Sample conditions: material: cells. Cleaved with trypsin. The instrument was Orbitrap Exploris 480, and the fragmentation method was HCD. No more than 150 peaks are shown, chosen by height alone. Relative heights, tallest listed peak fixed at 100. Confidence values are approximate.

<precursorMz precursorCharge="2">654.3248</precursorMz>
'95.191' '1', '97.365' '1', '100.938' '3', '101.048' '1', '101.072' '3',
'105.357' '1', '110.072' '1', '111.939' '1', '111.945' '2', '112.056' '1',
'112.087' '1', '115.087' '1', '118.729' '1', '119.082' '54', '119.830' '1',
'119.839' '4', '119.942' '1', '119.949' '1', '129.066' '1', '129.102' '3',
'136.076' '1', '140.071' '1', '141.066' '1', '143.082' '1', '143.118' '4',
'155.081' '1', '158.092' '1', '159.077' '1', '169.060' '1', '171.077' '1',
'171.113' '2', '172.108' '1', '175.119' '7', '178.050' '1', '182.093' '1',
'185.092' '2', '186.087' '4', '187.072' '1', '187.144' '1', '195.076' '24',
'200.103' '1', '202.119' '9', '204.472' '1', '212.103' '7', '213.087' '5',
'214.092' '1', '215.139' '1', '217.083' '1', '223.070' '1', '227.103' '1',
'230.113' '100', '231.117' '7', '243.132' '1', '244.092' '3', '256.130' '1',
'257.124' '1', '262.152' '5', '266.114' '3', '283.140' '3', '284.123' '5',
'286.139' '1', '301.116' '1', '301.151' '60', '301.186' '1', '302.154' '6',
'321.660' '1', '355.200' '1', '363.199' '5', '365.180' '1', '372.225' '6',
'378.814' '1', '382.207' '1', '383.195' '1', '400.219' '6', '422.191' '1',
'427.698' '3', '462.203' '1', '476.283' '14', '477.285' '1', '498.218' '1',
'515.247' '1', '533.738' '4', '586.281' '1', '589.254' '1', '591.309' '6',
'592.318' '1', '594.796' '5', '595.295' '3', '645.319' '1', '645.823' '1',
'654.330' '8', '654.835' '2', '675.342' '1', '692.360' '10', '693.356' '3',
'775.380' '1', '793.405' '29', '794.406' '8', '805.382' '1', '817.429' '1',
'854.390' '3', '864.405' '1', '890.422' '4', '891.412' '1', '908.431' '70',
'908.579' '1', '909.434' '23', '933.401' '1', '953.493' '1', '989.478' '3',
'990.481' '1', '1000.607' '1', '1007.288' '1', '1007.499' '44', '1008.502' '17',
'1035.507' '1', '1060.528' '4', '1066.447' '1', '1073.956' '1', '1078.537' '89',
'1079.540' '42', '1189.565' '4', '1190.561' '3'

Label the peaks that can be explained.
101.07 [imm Q], 112.09 [imm R-NH3], 143.12 [internal-AV-CO], 158.09 [y1-NH3], 171.11 [internal-AV], 172.11 [internal-QA-CO], 175.12 [y1], 187.14 [internal-LT-CO], 200.10 [internal-QA], 202.12 [a2], 212.10 [b2-H2O], 213.09 [b2-NH3], 214.09 [b2-NH3 isotope], 215.14 [internal-LT], 217.08 [internal-DT], 230.11 [b2], 231.12 [b2 isotope], 262.15 [y2], 283.14 [b3-H2O], 284.12 [b3-NH3], 286.14 [internal-AVD], 301.15 [b3], 302.15 [b3 isotope], 363.20 [y3], 372.23 [a4], 382.21 [b4-H2O], 383.20 [b4-NH3], 400.22 [b4], 476.28 [y4], 477.29 [y4 isotope], 498.22 [b5-NH3], 515.25 [b5], 591.31 [y5], 592.32 [y5 isotope], 594.80 [y11-H2O²⁺], 595.30 [y11-H2O²⁺ isotope], 645.32 [parent-H2O²⁺], 645.82 [parent-H2O²⁺ isotope], 654.33 [parent²⁺], 654.84 [parent²⁺ isotope], 692.36 [y6], 793.41 [y7], 794.41 [y7 isotope], 890.42 [y8-H2O], 891.41 [y8-NH3], 908.43 [y8], 909.43 [y8 isotope], 1007.50 [y9], 1008.50 [y9 isotope], 1060.53 [y10-H2O], 1078.54 [y10], 1079.54 [y10 isotope], 1189.57 [y11-NH3], 1190.56 [y11-NH3 isotope]

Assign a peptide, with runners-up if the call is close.
1. TQAVDTTDLTSR - firm, 99%

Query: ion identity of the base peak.
mz=230.113; ion=b2; description=the first 2 residues (TQ), charge 1+